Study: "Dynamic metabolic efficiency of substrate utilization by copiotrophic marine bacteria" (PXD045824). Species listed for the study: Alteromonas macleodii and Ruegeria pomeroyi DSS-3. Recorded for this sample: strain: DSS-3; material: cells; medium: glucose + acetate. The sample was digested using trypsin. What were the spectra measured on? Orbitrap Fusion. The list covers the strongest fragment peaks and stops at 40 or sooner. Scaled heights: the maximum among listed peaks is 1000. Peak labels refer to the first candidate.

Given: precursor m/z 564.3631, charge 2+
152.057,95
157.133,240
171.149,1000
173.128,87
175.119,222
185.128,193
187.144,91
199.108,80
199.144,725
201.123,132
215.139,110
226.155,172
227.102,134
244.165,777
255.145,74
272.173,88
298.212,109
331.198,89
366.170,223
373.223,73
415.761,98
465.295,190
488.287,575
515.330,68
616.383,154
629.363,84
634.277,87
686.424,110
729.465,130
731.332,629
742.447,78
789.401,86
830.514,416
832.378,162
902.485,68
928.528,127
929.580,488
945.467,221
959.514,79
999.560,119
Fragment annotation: 244.165 = y2, 488.287 = y4, 616.383 = y5, 729.465 = y6, 830.514 = y7, 415.761 = y7++, 929.580 = y8, 465.295 = y8++, 199.144 = b2, 298.212 = b3, 226.155 = y2-H2O, 373.223 = y3-H2O, 171.149 = a2, 173.128 = VT-CO internal, 187.144 = TL-CO internal, 201.123 = VT internal, 215.139 = TL internal
Assignment: VVVTLKPFPK
Estimated probability: 99%
Modified residues: none; Formula: C56H94N12O12; Calculated mass: 1126.7114 Da; Error: +0.2 ppm; Explained intensity: 61%; Cleavages seen: 6 of 9; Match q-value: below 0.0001; Taxon: Ruegeria pomeroyi; Order not shown by the fragments: P7-F8, P9-K10